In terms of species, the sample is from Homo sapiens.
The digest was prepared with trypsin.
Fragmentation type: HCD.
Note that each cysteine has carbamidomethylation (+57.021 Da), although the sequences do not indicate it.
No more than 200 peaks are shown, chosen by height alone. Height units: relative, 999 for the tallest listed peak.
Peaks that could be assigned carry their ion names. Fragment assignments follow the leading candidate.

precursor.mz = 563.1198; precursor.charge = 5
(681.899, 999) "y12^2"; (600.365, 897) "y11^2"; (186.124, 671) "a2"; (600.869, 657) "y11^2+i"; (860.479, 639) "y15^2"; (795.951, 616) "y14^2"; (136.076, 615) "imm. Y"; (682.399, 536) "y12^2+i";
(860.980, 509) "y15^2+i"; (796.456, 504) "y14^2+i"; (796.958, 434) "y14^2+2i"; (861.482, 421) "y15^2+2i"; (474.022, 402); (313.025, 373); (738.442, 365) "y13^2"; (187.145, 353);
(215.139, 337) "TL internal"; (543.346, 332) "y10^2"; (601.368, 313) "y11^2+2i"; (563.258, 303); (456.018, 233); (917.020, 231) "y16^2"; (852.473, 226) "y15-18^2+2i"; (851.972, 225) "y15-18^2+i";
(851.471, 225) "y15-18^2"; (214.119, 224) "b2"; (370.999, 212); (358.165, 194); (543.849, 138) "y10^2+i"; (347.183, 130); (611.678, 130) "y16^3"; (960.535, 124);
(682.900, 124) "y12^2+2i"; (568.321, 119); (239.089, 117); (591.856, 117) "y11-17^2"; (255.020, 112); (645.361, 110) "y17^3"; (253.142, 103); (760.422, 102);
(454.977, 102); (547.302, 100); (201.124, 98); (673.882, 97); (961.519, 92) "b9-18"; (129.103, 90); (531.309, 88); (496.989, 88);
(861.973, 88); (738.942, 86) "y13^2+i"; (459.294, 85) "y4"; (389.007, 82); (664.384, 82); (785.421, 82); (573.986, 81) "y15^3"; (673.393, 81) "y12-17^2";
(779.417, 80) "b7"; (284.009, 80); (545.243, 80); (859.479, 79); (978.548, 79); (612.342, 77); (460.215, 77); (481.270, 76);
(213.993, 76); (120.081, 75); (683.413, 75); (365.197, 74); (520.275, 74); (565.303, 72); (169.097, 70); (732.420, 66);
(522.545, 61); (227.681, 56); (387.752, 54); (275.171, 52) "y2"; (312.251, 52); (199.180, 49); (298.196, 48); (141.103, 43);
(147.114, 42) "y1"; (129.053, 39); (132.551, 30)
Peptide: NVVHQ(deam)LSVTLEDLYNGVTKKLALQK (prob. 70%) or NVVHQLSVTLEDLYNGVTKKLALQK at M+1 (prob. 20%) or N(deam)VVHQLSVTLEDLYNGVTKKLALQK (prob. 5%)
Protein: DnaJ homolog subfamily A member 4 (DNAJA4, Q8WW22)
Residues: 107-131
Organism: Homo sapiens
Observed mass: 2810.563 Da